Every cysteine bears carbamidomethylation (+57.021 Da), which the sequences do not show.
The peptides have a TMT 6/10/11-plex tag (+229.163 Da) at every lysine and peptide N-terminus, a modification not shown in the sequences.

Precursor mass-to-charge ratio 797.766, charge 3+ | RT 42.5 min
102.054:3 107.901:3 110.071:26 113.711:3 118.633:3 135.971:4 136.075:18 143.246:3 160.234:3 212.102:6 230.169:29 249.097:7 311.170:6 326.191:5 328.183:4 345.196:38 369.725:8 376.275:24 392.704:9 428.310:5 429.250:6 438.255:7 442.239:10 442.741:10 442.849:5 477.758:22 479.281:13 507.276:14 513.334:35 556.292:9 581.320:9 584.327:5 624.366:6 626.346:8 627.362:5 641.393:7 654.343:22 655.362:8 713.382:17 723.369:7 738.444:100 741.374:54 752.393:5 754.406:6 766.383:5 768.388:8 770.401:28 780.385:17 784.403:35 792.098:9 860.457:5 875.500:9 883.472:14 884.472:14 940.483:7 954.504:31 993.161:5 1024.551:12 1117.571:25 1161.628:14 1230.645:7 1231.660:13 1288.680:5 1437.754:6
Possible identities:
* DPNVEVAYIGTQHPQHK - high, 99%
PTMs: only the fixed ones
Monoisotopic mass: 2390.2748 Da
From protein: Trans-1,2-dihydrobenzene-1,2-diol dehydrogenase (BAX, A0ABI7Y9R1)
Location: 64-80
Protein's organism: Felis catus
Precursor neutral mass: 2390.276 Da
Stretches of unproven order: P2-N3, G10-Q12
Labelled peaks:
* 738.44 = y(4)
* 345.20 = b(1)
* 784.40 = b(5)
* 513.33 = y(2)
* 954.50 = b(7)
* 230.17 = tag ion
* 110.07 = imm H
* 1117.57 = b(8)
* 376.28 = y(1)
* 136.08 = imm Y
* 884.47 = b(6) iso1
* 1161.63 = y(8)
* 883.47 = b(6)
* 556.29 = b(3)
* 581.32 = y(8)(2+)
* 875.50 = y(5)
* 369.73 = y(4)(2+)
* 655.36 = b(4)
* 641.39 = y(3)
* 1230.65 = b(9)
* 438.26 = y(5)(2+)
* 624.37 = y(3)-NH3
* 311.17 = int(PNV)
* 212.10 = int(PN)
* 627.36 = a(4)
* 766.38 = b(5)-H2O
* 860.46 = y(13)-NH3(2+)
* 102.05 = imm E

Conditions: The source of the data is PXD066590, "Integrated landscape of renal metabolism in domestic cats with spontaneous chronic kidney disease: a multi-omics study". This sample is of Felis catus origin. Sample conditions: material: kidney cortex. Protease used: trypsin. Note that the instrument was Orbitrap Fusion Lumos.